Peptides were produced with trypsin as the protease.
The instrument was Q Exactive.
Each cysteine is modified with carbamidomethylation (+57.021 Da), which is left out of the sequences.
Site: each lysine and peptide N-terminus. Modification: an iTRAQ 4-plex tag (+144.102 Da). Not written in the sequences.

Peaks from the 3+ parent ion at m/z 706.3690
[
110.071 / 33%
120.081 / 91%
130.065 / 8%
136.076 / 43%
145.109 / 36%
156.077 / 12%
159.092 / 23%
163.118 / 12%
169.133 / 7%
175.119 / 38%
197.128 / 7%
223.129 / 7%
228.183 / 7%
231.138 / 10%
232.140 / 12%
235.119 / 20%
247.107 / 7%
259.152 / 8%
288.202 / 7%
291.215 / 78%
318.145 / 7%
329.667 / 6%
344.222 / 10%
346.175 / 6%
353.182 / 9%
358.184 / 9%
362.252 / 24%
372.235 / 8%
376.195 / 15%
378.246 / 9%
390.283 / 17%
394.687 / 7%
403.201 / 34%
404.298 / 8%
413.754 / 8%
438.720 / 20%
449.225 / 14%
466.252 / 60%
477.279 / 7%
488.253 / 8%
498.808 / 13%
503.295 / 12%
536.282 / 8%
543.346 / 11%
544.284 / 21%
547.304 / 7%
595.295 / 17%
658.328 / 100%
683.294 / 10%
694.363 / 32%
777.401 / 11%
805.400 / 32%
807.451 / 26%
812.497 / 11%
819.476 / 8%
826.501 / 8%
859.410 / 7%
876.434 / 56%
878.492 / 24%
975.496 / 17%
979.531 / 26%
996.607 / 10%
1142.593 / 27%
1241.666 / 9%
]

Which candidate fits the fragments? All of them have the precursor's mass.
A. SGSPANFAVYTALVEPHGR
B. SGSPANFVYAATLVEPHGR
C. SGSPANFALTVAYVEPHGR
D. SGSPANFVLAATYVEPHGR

(A)
Ion matches (b and y): 16 for A, 11 for B, 11 for C and 9 for D.

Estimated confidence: confident
Peak identities: 110.071 is imm H, 120.081 is imm F, 136.076 is imm Y, 145.109 is whole tag, 175.119 is y1, 232.140 is b1, 235.119 is internal-PH, 358.184 is b3-H2O, 376.195 is b3, 449.225 is y4-NH3, 466.252 is y4, 544.284 is b5, 595.295 is y5, 658.328 is b6, 694.363 is y6, 777.401 is a7, 805.400 is b7, 807.451 is y7, 859.410 is b8-NH3, 876.434 is b8, 878.492 is y8, 975.496 is b9, 979.531 is y9, 1142.593 is y10, 1241.666 is y11